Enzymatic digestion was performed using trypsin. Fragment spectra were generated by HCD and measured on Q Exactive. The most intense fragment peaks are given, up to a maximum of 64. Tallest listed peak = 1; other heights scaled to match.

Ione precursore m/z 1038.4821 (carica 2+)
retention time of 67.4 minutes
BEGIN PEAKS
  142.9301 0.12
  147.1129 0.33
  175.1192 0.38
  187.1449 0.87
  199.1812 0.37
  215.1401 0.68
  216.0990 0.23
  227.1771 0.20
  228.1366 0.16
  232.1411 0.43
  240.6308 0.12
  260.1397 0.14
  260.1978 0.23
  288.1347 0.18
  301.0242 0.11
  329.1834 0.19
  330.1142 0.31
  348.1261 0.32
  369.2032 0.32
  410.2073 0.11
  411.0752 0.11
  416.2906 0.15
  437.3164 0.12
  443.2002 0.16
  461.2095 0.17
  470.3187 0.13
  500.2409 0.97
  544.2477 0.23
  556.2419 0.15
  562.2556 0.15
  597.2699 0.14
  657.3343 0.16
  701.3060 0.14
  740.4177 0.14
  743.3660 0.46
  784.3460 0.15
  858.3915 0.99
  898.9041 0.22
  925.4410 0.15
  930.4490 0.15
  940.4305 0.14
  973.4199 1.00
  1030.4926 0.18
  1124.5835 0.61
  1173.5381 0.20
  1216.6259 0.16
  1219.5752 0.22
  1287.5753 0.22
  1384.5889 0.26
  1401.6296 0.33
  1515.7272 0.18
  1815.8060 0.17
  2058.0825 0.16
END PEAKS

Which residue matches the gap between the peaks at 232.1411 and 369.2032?
The residue matching the gap of 137.0621 is histidine (H), residue mass 137.0589.

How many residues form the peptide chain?
18 residues.

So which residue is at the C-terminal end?
R = arginine.

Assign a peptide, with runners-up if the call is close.
TLMDTINNTVN(+0.98)DKDMHGR
Confidence in the match: 0.99

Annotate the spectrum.
y1+: 175.1192
a2+: 187.1449
b2+: 215.1401
internal NT: 216.0990
internal IN: 228.1366
y2+: 232.1411
internal TIN: 329.1834
internal MDT-H2O: 330.1142
internal MDT: 348.1261
y3+: 369.2032
b4-H2O+: 443.2002
b4+: 461.2095
y4+: 500.2409
b5-H2O+: 544.2477
b5+: 562.2556
b6-H2O+: 657.3343
y6+: 743.3660
y7+: 858.3915
y8+: 973.4199
y10+: 1173.5381
y11+: 1287.5753
y12-NH3+: 1384.5889
y12+: 1401.6296

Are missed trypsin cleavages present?
1 skipped, after K13.

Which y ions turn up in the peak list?
y1, y2, y3, y4, y6, y7, y8, y10, y11 and y12.